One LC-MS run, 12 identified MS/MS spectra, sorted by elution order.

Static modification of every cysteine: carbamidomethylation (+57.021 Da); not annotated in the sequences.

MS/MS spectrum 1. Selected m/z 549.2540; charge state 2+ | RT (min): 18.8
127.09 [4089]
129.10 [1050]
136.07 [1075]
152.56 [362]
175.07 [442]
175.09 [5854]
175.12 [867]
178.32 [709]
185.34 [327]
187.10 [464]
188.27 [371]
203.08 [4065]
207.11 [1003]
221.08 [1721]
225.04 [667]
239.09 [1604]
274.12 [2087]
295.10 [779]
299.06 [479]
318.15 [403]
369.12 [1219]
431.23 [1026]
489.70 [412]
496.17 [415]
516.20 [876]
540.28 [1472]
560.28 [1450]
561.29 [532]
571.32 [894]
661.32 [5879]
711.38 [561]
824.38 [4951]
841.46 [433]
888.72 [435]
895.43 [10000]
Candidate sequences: {"AMAYTEQQR": 0.99}
Order not fixed by the main ion series: A1-M2
Explained peaks: 136.07 Imm-Y; 175.09 a2; 175.12 y1; 203.08 b2; 274.12 b3; 431.23 y3; 560.28 y4; 661.32 y5; 824.38 y6; 895.43 y7

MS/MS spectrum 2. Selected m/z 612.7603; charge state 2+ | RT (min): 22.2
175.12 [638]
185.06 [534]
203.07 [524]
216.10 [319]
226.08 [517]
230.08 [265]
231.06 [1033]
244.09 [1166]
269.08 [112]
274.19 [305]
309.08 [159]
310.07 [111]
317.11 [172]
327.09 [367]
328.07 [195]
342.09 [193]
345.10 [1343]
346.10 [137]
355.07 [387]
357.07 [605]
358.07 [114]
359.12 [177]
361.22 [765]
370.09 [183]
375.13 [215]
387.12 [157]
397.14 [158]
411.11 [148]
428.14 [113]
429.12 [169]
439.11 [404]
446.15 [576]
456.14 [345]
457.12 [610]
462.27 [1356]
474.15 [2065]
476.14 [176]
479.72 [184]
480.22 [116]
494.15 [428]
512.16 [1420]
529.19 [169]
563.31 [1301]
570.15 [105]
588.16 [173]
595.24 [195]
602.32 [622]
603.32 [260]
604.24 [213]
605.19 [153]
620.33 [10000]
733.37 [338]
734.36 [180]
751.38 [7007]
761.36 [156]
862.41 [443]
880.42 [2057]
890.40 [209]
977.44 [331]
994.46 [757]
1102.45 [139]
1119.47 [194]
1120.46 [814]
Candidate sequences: {"DDNEMGTTSVR": 0.99}
Order not fixed by the main ion series: none
Explained peaks: 175.12 y1; 203.07 a2; 216.10 internal NE-CO; 226.08 internal NE-H2O; 230.08 internal DN; 231.06 b2; 244.09 internal NE; 274.19 y2; 317.11 a3; 327.09 b3-H2O; 328.07 b3-NH3; 345.10 b3; 359.12 internal DNE; 361.22 y3; 375.13 internal NEM; 446.15 a4; 456.14 b4-H2O; 457.12 b4-NH3; 462.27 y4; 474.15 b4; 563.31 y5; 588.16 b5-NH3; 602.32 y6-H2O; 604.24 precursor-NH3 2+; 605.19 b5; 620.33 y6; 733.37 y7-H2O; 751.38 y7; 862.41 y8-H2O; 880.42 y8; 977.44 y9-NH3; 994.46 y9

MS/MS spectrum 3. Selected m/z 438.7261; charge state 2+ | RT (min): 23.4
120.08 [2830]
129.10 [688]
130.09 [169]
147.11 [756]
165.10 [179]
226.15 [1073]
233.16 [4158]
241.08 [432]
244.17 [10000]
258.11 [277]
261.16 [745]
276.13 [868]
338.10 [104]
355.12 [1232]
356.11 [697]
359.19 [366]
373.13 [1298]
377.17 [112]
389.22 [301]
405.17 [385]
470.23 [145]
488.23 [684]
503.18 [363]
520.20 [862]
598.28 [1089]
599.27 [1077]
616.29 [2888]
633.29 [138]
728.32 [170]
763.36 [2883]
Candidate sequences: {"LFQEDPK": 0.99}
Order not fixed by the main ion series: none
Explained peaks: 120.08 Imm-F; 129.10 y1-H2O; 130.09 y1-NH3; 147.11 y1; 226.15 y2-H2O; 233.16 a2; 244.17 y2; 258.11 internal QE; 261.16 b2; 276.13 internal FQ; 355.12 internal QED-H2O; 359.19 y3; 373.13 internal QED; 389.22 b3; 488.23 y4; 520.20 internal FQED; 598.28 y5-H2O; 599.27 y5-NH3; 616.29 y5; 633.29 b5; 763.36 y6

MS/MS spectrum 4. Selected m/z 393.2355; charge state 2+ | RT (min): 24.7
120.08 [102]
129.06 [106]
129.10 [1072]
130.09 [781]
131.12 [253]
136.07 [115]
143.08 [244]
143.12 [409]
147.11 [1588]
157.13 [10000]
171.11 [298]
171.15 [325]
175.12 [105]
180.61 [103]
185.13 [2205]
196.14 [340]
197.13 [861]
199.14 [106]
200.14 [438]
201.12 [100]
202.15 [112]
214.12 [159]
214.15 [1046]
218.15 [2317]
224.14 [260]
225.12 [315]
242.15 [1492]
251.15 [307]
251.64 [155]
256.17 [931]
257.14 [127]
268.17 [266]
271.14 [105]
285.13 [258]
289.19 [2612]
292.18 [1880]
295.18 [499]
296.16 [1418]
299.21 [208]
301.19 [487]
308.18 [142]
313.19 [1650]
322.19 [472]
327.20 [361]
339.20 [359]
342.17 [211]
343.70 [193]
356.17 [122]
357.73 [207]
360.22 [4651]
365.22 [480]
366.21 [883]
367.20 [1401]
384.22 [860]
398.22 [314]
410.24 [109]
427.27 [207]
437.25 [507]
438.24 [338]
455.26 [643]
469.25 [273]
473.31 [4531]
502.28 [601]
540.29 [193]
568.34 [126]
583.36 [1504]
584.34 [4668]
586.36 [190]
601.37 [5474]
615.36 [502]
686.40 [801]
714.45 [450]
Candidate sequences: {"VALHFAK": 0.90}
Order not fixed by the main ion series: none
Explained peaks: 120.08 Imm-F; 129.10 y1-H2O; 130.09 y1-NH3; 143.12 a2; 147.11 y1; 171.11 b2; 200.14 y2-H2O; 201.12 y2-NH3; 218.15 y2; 251.64 y4 2+; 308.18 y5 2+; 343.70 y6 2+; 365.22 y3; 502.28 y4; 615.36 y5; 686.40 y6

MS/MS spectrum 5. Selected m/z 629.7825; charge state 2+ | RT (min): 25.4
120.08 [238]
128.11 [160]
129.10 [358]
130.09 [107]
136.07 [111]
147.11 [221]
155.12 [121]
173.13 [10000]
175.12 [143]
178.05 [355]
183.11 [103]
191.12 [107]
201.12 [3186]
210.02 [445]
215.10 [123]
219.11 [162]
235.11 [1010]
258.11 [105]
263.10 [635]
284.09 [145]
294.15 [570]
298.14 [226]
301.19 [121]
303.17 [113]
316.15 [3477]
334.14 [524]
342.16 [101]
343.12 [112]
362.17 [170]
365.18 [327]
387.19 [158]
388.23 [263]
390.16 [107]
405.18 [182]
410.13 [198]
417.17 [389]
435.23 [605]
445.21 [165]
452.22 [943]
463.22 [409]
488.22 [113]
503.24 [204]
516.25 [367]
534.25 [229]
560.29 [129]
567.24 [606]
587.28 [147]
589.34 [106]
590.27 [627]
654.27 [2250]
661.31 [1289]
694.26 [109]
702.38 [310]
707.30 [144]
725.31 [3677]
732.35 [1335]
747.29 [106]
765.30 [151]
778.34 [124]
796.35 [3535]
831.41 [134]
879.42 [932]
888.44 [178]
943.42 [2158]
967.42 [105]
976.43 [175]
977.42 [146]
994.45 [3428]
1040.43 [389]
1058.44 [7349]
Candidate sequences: {"TVDFAASDSAM[Oxidation]K": 0.99}
Order not fixed by the main ion series: T1-V2
Explained peaks: 120.08 Imm-F; 129.10 y1-H2O; 130.09 y1-NH3; 147.11 y1; 173.13 a2; 183.11 b2-H2O; 191.12 internal FA-CO; 201.12 b2; 215.10 internal VD; 219.11 internal FA; 235.11 internal DF-CO; 263.10 internal DF; 294.15 y2; 298.14 b3-H2O; 301.19 y3-CH4SO; 316.15 b3; 334.14 internal DFA; 362.17 internal VDF; 365.18 y3; 390.16 y8-NH3 2+; 405.18 internal DFAA; 445.21 b4-H2O; 452.22 y4; 463.22 b4; 503.24 y5-CH4SO; 516.25 b5-H2O; 534.25 b5; 567.24 y5; 587.28 b6-H2O; 590.27 y6-CH4SO; 654.27 y6; 661.31 y7-CH4SO; 707.30 y7-H2O; 725.31 y7; 732.35 y8-CH4SO; 778.34 y8-H2O; 796.35 y8; 879.42 y9-CH4SO; 943.42 y9; 994.45 y10-CH4SO; 1040.43 y10-H2O; 1058.44 y10

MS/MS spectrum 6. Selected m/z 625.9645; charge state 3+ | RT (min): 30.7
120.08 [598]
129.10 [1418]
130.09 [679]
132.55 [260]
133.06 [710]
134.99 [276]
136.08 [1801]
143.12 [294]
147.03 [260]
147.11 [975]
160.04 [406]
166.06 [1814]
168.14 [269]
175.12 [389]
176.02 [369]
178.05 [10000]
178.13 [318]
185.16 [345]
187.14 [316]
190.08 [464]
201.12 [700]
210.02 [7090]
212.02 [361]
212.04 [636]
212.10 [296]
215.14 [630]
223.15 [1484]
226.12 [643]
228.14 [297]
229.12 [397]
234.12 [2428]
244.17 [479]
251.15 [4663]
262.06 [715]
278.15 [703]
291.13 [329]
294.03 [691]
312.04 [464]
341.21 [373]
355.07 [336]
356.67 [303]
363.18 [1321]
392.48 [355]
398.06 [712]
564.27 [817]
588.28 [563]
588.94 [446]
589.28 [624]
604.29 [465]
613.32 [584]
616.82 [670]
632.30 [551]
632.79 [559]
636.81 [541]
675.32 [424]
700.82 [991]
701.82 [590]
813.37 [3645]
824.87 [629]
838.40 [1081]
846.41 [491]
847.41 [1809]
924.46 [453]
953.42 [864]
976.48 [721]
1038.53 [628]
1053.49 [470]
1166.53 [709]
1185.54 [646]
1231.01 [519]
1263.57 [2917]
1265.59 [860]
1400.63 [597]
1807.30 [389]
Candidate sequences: {"LHPQHPNVDYAYYMK": 0.99}
Order not fixed by the main ion series: L1-H2, P3-Q4, N7-V8
Explained peaks: 129.10 y1-H2O; 130.09 y1-NH3; 136.08 Imm-Y; 147.11 y1; 223.15 a2; 251.15 b2; 278.15 y2; 363.18 internal HPQ; 613.32 b5; 632.30 y10 2+; 632.79 y10 2+ M+1; 636.81 b11 2+; 675.32 y5; 700.82 y11 2+; 813.37 y13 2+; 838.40 y6; 953.42 y7; 1166.53 y9; 1263.57 y10; 1400.63 y11

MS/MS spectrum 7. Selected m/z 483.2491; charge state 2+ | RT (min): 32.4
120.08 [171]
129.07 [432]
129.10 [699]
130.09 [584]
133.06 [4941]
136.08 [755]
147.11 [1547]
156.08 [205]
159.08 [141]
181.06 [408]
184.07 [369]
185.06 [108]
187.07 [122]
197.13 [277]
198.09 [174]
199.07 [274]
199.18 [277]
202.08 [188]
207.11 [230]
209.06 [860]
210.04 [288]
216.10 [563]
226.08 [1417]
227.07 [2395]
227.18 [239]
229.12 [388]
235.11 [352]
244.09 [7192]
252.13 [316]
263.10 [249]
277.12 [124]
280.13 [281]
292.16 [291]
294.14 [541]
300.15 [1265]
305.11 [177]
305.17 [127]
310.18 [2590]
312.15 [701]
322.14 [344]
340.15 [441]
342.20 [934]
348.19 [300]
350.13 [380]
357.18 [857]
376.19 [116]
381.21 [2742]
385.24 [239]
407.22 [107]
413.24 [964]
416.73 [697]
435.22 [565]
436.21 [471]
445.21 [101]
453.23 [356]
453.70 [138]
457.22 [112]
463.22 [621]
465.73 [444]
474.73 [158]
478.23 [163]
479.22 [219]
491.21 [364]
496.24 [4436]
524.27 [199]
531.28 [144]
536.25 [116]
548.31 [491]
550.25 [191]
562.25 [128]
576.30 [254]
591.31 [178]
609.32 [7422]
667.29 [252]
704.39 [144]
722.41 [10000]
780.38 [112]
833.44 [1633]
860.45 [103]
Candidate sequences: {"DQLLDAYK": 0.99}
Order not fixed by the main ion series: D1-Q2
Explained peaks: 129.10 y1-H2O; 130.09 y1-NH3; 136.08 Imm-Y; 147.11 y1; 159.08 internal DA-CO; 187.07 internal DA; 199.18 internal LL-CO; 207.11 internal AY-CO; 216.10 a2; 226.08 b2-H2O; 227.07 b2-NH3; 227.18 internal LL; 229.12 internal LD; 235.11 internal AY; 244.09 b2; 292.16 y2-H2O; 300.15 internal LDA; 305.17 y5 2+; 310.18 y2; 340.15 b3-NH3; 342.20 internal LLD; 350.13 internal DAY; 357.18 b3; 381.21 y3; 413.24 internal LLDA; 416.73 y7-H2O 2+; 453.23 b4-NH3; 463.22 internal LDAY; 474.73 precursor-NH3 2+; 478.23 y4-H2O; 479.22 y4-NH3; 496.24 y4; 591.31 y5-H2O; 609.32 y5; 704.39 y6-H2O; 722.41 y6; 833.44 y7-NH3

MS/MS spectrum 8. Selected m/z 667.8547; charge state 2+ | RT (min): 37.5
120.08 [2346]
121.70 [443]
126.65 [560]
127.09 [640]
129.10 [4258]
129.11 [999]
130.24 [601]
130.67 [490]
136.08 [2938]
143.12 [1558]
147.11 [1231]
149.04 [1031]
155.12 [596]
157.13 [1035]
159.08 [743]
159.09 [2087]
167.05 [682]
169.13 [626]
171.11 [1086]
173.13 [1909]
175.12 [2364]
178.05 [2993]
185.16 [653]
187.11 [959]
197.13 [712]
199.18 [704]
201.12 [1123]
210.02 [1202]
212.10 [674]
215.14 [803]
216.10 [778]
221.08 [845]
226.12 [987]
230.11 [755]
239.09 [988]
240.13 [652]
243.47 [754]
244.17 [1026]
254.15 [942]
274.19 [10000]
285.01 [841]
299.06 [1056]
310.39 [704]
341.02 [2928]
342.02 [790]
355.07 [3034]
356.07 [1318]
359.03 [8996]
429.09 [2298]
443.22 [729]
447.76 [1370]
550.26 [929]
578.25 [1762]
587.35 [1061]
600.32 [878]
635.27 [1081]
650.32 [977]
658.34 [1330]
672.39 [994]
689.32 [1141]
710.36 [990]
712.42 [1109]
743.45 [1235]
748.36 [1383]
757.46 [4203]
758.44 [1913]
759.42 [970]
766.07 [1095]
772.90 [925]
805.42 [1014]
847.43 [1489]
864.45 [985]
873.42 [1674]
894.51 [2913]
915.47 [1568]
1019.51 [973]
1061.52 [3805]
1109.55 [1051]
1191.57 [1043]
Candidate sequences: {"[Gln->pyro-Glu]-QTEVHGLVVDVR": 0.99}
Order not fixed by the main ion series: Q1-V4, V9-D10
Explained peaks: 175.12 y1; 274.19 y2; 447.76 y8 2+; 550.26 a5; 578.25 b5; 587.35 y5; 635.27 b6; 748.36 b7; 757.46 y7; 847.43 b8; 894.51 y8; 1061.52 b10

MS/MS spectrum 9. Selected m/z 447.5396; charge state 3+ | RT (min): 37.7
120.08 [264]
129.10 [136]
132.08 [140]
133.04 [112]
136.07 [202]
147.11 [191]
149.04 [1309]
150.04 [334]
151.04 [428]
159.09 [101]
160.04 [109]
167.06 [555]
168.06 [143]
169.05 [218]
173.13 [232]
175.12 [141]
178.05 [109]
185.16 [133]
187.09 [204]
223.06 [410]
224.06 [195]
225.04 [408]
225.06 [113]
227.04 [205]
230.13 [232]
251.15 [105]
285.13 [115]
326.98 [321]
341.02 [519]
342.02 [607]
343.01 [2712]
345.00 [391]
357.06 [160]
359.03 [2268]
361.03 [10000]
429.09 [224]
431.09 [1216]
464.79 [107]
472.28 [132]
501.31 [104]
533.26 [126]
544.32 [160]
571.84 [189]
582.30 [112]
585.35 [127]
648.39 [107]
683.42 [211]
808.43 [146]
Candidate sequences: {"AWCDTYFHIK": 0.90}
Order not fixed by the main ion series: A1-D4, T5-Y6, F7-I9
Explained peaks: 120.08 Imm-F; 129.10 y1-H2O; 133.04 Imm-C(cam); 136.07 Imm-Y; 147.11 y1; 159.09 Imm-W; 230.13 a2; 544.32 y4; 808.43 y6

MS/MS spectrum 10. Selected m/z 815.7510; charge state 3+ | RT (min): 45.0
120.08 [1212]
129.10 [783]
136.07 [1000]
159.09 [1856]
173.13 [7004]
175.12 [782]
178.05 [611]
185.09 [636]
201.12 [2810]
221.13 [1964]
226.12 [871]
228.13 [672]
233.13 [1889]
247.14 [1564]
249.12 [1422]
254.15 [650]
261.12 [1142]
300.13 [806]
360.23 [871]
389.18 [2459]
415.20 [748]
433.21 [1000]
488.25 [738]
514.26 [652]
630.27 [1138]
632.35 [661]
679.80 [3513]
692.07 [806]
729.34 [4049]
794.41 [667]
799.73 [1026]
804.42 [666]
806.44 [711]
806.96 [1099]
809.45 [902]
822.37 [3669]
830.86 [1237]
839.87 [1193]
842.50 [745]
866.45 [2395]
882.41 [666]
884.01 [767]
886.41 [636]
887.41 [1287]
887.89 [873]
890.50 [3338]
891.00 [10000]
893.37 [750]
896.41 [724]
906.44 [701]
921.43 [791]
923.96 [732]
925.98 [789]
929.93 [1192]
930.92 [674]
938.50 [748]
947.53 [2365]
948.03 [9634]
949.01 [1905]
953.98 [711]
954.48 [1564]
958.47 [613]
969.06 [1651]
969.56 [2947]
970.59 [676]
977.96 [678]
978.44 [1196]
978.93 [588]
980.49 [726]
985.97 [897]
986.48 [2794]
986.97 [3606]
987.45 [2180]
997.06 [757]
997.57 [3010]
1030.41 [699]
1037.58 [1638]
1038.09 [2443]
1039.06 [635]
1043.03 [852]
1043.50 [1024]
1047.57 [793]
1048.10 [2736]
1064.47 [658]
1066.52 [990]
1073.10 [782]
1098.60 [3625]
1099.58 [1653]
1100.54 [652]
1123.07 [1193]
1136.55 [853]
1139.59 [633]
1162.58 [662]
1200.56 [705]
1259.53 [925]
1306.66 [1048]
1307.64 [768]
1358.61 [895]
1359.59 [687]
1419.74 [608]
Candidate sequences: {"TVLGDIDPSQLGIVDCHDHLIK": 0.90}
Order not fixed by the main ion series: T1-V2, G4-I6, P8-Q10, G12-I13, V14-K22
Explained peaks: 129.10 y1-H2O; 173.13 a2; 201.12 b2; 866.45 y15 2+; 923.96 y16 2+; 1066.52 y19 2+; 1123.07 y20 2+; 1136.55 y9; 1139.59 b11; 1306.66 y11; 1419.74 y12

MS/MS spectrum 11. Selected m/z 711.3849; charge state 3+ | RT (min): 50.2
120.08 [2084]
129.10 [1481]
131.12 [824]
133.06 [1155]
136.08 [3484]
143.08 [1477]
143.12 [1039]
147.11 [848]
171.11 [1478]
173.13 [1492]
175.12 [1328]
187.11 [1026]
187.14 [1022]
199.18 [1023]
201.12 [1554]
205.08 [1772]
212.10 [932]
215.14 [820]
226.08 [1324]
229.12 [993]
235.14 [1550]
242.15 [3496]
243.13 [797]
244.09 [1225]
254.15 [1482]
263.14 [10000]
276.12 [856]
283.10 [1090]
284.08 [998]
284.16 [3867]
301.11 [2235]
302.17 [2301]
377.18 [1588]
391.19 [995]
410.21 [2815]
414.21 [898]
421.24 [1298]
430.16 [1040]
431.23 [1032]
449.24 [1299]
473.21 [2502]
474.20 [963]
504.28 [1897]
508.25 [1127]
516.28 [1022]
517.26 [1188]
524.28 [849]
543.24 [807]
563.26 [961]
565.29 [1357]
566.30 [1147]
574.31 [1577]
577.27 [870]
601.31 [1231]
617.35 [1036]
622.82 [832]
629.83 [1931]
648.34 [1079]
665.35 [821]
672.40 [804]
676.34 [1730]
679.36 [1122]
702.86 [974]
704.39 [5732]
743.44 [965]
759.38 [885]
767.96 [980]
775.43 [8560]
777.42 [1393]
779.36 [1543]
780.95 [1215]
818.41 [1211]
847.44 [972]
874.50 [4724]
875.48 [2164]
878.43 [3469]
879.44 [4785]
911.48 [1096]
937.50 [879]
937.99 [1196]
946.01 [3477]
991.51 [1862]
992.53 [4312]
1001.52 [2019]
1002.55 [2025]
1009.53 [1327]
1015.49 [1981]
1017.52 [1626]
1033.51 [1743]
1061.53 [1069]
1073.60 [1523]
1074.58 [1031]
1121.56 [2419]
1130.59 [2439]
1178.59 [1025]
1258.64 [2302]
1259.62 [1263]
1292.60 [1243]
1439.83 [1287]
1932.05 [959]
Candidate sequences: {"IQAQDHPGVLAQVASILSER": 0.99}
Order not fixed by the main ion series: I1-Q2, A3-H6, P7-L10, S18-E19
Explained peaks: 175.12 y1; 242.15 b2; 254.15 internal PGV; 391.19 y3; 504.28 y4; 617.35 y5; 629.83 b12 2+; 679.36 b13 2+; 704.39 y6; 775.43 y7; 874.50 y8; 937.50 y18-NH3 2+; 946.01 y18 2+; 1001.52 y19-NH3 2+; 1002.55 y9; 1073.60 y10; 1130.59 b11; 1258.64 b12; 1439.83 y14

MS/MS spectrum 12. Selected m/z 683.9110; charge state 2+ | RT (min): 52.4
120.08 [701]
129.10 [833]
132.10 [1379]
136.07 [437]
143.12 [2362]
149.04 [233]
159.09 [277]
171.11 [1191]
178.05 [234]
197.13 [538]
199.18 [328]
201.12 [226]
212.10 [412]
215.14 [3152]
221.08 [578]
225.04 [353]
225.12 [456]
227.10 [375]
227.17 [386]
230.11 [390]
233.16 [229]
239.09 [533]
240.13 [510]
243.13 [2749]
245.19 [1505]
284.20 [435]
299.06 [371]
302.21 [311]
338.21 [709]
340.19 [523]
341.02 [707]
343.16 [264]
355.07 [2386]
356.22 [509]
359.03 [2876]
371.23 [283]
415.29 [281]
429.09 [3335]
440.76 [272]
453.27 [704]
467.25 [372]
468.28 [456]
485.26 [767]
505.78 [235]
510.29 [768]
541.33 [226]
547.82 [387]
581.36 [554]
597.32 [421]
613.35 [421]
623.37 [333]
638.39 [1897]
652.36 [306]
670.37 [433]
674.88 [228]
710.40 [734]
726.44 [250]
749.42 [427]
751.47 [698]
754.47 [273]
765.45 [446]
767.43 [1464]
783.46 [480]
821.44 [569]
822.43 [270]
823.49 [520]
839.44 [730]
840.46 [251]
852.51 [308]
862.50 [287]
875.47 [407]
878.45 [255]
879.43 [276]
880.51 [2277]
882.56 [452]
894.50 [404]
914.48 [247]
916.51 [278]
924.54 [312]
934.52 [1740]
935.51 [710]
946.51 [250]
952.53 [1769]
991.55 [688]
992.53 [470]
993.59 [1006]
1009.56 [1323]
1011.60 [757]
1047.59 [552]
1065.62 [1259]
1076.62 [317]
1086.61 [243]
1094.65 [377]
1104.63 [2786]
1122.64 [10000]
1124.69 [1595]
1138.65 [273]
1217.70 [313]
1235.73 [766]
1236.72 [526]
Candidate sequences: {"ELLEKPEILGII": 0.95}
Order not fixed by the main ion series: E1-L2
Explained peaks: 132.10 y1; 143.12 internal LG-CO; 171.11 internal LG; 215.14 a2; 225.12 b2-H2O; 227.10 internal PE; 227.17 y2-H2O; 243.13 b2; 245.19 y2; 284.20 y3-H2O; 302.21 y3; 338.21 b3-H2O; 340.19 internal PEI; 356.22 b3; 371.23 internal LEK; 415.29 y4; 453.27 internal PEIL; 467.25 b4-H2O; 485.26 b4; 510.29 internal PEILG; 613.35 b5; 623.37 internal PEILGI; 710.40 b6; 754.47 y7; 821.44 b7-H2O; 839.44 b7; 882.56 y8; 924.54 a8; 934.52 b8-H2O; 935.51 b8-NH3; 952.53 b8; 993.59 y9-H2O; 1011.60 y9; 1047.59 b9-H2O; 1065.62 b9; 1094.65 a10; 1104.63 b10-H2O; 1122.64 b10; 1124.69 y10; 1217.70 b11-H2O; 1235.73 b11

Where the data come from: The protease used was trypsin. Spectra were recorded on LTQ Orbitrap Elite using HCD fragmentation.